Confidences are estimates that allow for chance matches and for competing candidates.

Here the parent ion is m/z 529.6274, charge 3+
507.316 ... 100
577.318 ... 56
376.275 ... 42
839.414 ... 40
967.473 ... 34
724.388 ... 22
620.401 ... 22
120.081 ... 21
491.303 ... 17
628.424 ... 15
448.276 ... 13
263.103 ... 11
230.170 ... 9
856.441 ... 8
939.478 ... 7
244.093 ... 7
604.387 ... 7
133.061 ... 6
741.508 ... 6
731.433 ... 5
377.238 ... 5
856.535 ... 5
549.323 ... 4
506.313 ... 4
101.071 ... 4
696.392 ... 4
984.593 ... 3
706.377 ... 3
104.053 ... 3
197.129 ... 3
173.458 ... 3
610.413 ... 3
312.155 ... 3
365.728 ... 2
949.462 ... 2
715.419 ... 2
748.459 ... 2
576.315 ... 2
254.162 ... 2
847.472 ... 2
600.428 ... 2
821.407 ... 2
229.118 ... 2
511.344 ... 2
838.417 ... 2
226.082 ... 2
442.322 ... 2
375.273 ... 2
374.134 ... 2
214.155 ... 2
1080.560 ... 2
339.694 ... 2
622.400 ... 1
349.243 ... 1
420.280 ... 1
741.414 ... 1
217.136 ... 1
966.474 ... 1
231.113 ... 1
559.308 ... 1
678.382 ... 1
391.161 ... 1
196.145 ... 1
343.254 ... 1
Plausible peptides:
  [TMT6plex]-FAEFDQIMK[TMT6plex] 99%
Mods: a TMT 6/10/11-plex tag on the N-terminus and a TMT 6/10/11-plex tag on K9
Chemical formula: C68[13C]8H117N13[15N]2O19S
Calculated monoisotopic mass: 1585.8580 Da
From protein: Unconventional myosin-VI (MYO6, Q9UM54)
Position in protein: 763-771
Taxon: Homo sapiens
Observed mass: 1585.860 Da
Annotated peaks: 101.071 -> Q immonium | 104.053 -> M immonium | 120.081 -> F immonium | 230.170 -> cleaved tag | 244.093 -> int. DQ | 254.162 -> y2 2+ | 263.103 -> int. FD | 349.243 -> a1 | 376.275 -> y1 | 377.238 -> b1 | 391.161 -> int. FDQ | 420.280 -> a2 | 448.276 -> b2 | 507.316 -> y2 | 549.323 -> a3 | 559.308 -> b3-H2O | 577.318 -> b3 | 620.401 -> y3 | 696.392 -> a4 | 706.377 -> b4-H2O | 724.388 -> b4 | 731.433 -> y4-NH3 | 748.459 -> y4 | 821.407 -> b5-H2O | 839.414 -> b5 | 939.478 -> a6 | 949.462 -> b6-H2O | 967.473 -> b6 | 1080.560 -> b7
Probable co-eluting peptide: [TMT6plex]-LVSVIDQIDK[TMT6plex]/3 at m/z 530.00, with 442.322 -> b2 | 491.303 -> y2 | 604.387 -> y3 | 628.424 -> b4 | 741.508 -> b5 | 847.472 -> y5 | 856.535 -> b6 | 984.593 -> b7

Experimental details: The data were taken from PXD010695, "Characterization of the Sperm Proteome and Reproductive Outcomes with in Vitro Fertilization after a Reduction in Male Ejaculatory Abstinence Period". The sample was prepared from Homo sapiens. Recorded for this sample: material: sperm from semen; clinical group: normal. Digestion: trypsin. Acquired on Orbitrap Fusion with HCD.